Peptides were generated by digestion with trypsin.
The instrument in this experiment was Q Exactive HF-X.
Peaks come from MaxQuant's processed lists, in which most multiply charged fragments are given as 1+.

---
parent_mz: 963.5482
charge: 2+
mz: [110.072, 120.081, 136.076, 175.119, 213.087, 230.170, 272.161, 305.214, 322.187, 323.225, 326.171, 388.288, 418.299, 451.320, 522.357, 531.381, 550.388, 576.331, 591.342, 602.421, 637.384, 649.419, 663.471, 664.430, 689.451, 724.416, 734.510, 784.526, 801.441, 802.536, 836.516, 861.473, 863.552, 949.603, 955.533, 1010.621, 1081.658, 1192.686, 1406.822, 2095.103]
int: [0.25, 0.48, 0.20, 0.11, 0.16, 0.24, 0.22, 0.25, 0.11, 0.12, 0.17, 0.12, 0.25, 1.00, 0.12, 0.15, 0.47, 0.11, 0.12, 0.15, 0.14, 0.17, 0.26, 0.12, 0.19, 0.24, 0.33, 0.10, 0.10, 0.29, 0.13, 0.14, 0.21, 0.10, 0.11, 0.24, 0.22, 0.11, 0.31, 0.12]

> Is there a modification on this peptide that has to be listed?
Yes, the peptide is modified: a TMTpro tag on K15.

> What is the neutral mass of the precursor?
Take the m/z, subtract 1.00728, multiply what remains by 2, and you get 1925.082 Da.

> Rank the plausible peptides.
TGLFTPDLAFEAIVK[+304.2071]
Probability: 99%

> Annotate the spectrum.
451.320	y1
550.388	y2
663.471	y3
734.510	y4
863.552	y5
1010.621	y6
1081.658	y7
1406.822	y10
272.161	b3
213.087	internal PD
326.171	internal PDL
120.081	imm(F)
305.214	tag ion

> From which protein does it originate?
Dynamin-2 (DNM2, A0A9F2QXR2), residues 400 to 414.